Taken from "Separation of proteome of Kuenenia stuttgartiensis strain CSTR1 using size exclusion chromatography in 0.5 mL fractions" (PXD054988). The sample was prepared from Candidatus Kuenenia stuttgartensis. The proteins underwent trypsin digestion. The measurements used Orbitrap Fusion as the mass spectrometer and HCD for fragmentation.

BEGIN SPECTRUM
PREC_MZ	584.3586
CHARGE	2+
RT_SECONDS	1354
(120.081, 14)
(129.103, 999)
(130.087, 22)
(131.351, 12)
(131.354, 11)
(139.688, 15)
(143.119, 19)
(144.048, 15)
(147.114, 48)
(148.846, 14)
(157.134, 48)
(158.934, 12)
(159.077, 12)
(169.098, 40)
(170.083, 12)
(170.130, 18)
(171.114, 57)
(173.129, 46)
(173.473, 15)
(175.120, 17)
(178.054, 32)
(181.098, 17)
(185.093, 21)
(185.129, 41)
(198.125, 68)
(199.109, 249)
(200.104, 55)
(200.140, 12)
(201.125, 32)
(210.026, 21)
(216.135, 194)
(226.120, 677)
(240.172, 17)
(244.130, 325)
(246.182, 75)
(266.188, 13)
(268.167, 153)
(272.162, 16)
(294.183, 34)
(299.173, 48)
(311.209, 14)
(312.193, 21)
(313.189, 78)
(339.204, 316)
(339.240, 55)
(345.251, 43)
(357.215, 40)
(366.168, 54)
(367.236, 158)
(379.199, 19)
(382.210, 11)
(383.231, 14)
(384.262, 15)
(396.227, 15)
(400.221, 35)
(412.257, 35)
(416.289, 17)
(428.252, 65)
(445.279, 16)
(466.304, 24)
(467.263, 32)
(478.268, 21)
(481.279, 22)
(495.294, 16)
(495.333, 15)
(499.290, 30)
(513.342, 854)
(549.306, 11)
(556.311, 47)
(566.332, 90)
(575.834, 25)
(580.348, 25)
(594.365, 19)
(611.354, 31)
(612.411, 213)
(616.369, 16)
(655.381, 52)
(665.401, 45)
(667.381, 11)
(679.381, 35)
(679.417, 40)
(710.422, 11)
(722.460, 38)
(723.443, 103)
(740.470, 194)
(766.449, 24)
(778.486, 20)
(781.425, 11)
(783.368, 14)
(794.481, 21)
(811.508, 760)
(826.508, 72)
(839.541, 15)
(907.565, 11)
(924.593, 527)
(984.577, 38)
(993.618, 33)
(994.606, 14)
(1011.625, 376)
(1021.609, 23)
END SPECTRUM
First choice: [Carbamidomethyl]-VSIAQVPAVVK 85%
Elemental formula: C53H94N14O15
Calculated mass: 1166.7023 Da
Precursor mass error: +0.3 ppm
Backbone bonds with an ion: 10 of 10
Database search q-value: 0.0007
Taxon: Kuenenia stuttgartiensis
Order not fixed by the main ion series: none
Fragment ions: a1+ (129.103) | y5+ (513.342) | y8+ (811.508) | b2-H2O+ (226.120) | y9+ (924.593) | y10+ (1011.625) | b2+ (244.130) | b3-H2O+ (339.204) | y6+ (612.411) | a2+ (216.135) | y7+ (740.470) | internal VPAV (367.236) | internal VPA (268.167) | y7-NH3+ (723.443) | internal IAQ (313.189) | y2+ (246.182) | b4+ (428.252) | internal AV (171.114) | internal AQ (200.104) | b6+ (655.381) | y1+ (147.114) | internal IA-CO (157.134) | internal AQV (299.173) | b5+ (556.311) | internal SI-CO (173.129) | y3+ (345.251) | internal IA (185.129) | b3+ (357.215) | internal PA (169.098) | internal SIAQ (400.221) | internal IAQV (412.257) | y10-H2O+ (993.618) | internal SI (201.125) | b10+ (1021.609) | y1-NH3+ (130.087) | y8-NH3+ (794.481) | internal AV-CO (143.119) | y4+ (416.289) | internal SIA (272.162) | internal AQVP (396.227) | y10-NH3+ (994.606) | y9-NH3+ (907.565)